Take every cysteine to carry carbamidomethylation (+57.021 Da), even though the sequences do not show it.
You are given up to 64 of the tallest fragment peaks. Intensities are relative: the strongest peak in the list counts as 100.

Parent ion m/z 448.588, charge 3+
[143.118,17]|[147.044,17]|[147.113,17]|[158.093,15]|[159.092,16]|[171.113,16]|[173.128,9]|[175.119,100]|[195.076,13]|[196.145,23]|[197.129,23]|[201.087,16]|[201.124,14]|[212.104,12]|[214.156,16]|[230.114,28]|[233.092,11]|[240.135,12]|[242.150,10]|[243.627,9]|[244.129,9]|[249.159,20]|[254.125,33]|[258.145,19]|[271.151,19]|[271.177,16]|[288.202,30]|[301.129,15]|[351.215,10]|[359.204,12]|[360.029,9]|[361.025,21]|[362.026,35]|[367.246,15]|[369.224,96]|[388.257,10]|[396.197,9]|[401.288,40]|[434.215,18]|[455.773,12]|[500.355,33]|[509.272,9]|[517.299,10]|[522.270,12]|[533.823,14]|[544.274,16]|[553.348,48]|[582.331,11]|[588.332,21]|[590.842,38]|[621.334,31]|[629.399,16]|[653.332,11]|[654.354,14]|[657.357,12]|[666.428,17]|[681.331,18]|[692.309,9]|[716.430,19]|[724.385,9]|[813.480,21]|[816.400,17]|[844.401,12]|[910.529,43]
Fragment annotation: y1-NH3 (158.093); y1 (175.119); y2-NH3 (271.177); y2 (288.202); internal-RPP (351.215); y3 (401.288); b3 (434.215); y8 2+ (455.773); y4 (500.355); y9 2+ (533.823); y10-NH3 2+ (582.331); y10 2+ (590.842); y5 (629.399); y6 (716.430); y7 (813.480); a7 (816.400); b7 (844.401); y8 (910.529)
Best match: YNRPPSEVLLR (confidence 0.99)
Modifications: none | Elemental formula: C60H98N18O17 | Matched intensity: 36% | From protein: NAD(P)H-dependent D-xylose reductase XYR1 (MMYC01_200658, A0A175WGS1) | Organism: Madurella mycetomatis | Order not fixed by the main ion series: none

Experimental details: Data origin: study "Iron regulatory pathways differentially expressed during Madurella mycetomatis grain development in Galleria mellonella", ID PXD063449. Sample organism: Madurella mycetomatis. Sample details: strain: MM55; material: mycelia; treatment: iron limitation; time: 7 days; medium: iron-deplete yeast nitrogen base with glucose and glutamine, pH 6.5; extract: SDS lysate, FASP tryptic digest. Digestion was done with trypsin. Fragmentation by HCD; spectra measured on Q Exactive.